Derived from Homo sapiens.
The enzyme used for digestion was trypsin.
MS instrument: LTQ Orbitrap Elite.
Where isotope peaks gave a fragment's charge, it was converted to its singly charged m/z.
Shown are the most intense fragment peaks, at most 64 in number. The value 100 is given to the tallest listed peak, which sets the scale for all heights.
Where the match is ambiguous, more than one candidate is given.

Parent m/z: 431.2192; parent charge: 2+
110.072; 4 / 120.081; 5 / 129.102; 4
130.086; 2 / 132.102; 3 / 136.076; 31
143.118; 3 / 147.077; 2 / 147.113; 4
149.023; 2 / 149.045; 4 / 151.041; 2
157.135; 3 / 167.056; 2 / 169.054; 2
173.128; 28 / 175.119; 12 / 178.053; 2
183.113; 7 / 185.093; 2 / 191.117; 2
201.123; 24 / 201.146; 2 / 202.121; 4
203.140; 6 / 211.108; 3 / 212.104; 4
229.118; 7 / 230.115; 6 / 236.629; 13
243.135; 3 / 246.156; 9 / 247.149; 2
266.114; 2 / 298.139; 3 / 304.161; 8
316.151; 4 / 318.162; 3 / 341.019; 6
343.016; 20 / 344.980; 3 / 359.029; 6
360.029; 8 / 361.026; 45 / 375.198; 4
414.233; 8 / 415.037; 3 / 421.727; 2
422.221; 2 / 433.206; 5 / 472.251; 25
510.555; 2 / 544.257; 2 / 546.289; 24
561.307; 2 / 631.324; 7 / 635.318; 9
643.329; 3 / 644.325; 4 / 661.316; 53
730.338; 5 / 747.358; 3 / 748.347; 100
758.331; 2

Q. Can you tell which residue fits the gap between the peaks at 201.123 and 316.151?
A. The spacing of 115.028 matches aspartate (D), whose residue mass is 115.027.

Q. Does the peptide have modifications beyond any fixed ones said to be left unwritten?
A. No modification to report.

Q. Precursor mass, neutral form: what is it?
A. First m/z − 1.00728, then × 2: 860.424 Da.

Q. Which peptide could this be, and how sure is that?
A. ISDLEER 90%; alternatively LSDIEER 10%
The sequence fits with Ile and with Leu.

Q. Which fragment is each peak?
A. 175.12: y1, 304.16: y2, 433.21: y3, 546.29: y4, 661.32: y5, 748.35: y6, 201.12: b2, 316.15: b3, 730.34: y6-H2O, 183.11: b2-H2O, 298.14: b3-H2O, 173.13: a2, 229.12: DL internal, 243.14: LE internal

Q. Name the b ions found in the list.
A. b2 and b3.